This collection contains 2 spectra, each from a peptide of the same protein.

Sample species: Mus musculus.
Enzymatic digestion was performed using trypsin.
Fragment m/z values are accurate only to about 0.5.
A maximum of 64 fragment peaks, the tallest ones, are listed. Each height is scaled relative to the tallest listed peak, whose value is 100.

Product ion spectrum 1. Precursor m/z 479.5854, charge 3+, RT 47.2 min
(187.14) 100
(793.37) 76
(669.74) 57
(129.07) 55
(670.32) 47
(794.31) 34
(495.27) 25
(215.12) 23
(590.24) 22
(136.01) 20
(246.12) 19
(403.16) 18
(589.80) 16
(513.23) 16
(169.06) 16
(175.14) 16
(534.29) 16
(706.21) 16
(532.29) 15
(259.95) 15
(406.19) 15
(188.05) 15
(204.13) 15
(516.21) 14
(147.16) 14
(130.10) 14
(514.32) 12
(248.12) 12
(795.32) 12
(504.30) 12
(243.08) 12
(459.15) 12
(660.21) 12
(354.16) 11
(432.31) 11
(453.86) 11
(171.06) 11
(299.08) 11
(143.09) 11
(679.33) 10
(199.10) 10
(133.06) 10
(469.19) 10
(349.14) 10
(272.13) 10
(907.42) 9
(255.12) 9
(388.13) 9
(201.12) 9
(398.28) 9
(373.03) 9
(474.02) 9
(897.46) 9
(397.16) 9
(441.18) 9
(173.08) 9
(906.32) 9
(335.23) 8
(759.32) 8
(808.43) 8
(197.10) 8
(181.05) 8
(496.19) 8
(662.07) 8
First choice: QSTITISGDKAMGK (prob. 99%)
Fragment ions: 129.07 [y1-H2O] | 147.16 [y1] | 199.10 [b2-NH3] | 204.13 [y2] | 299.08 [b3-H2O] | 335.23 [y3] | 354.16 [y7(2+)] | 397.16 [y8(2+)] | 406.19 [y4] | 453.86 [y9(2+)] | 504.30 [y10(2+)] | 513.23 [b5-H2O] | 516.21 [b10(2+) or y5-H2O] | 534.29 [y5] | 793.37 [y8] | 794.31 [y8 M+1]

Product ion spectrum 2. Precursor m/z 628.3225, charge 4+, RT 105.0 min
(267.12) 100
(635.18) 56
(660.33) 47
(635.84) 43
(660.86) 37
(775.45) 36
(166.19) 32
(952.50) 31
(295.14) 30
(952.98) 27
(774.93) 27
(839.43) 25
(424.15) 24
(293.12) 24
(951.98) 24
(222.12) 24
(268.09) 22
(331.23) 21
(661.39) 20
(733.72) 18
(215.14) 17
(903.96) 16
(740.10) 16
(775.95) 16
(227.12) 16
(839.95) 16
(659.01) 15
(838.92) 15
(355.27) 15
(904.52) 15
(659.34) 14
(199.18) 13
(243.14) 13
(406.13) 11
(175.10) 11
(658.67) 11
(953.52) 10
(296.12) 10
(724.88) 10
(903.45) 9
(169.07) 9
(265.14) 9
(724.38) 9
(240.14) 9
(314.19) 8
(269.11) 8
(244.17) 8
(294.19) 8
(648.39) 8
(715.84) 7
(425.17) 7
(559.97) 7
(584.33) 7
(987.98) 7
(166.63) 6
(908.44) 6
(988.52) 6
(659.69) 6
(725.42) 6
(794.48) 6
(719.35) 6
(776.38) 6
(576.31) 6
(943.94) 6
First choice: MYELAPEKTQPALLSTFSGDRR (prob. 99%)
Fragment ions: 166.19 [y2(2+)] | 175.10 [y1] | 267.12 [a2] | 295.14 [b2] | 314.19 [y2-NH3] | 331.23 [y2] | 406.13 [b3-H2O] | 424.15 [b3] | 425.17 [b3 M+1] | 559.97 [y15(3+)] | 576.31 [y10(2+)] | 635.18 [y17(3+)] | 635.84 [b11-H2O(2+)] | 659.01 [y18(3+)] | 660.33 [y12(2+)] | 719.35 [y6-H2O] | 724.88 [y13(2+)] | 774.93 [y14(2+)] | 839.43 [y15(2+)] | 903.96 [y16(2+)] | 908.44 [y8-NH3] | 952.50 [y17(2+)]

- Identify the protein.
  Phosphatidylinositol-glycan-specific phospholipase D (Gpld1, O70362).

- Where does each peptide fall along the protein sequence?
  QSTITISGDKAMGK (629-642), MYELAPEKTQPALLSTFSGDRR (690-711).

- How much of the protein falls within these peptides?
  4% of the sequence (36 out of 837 residues).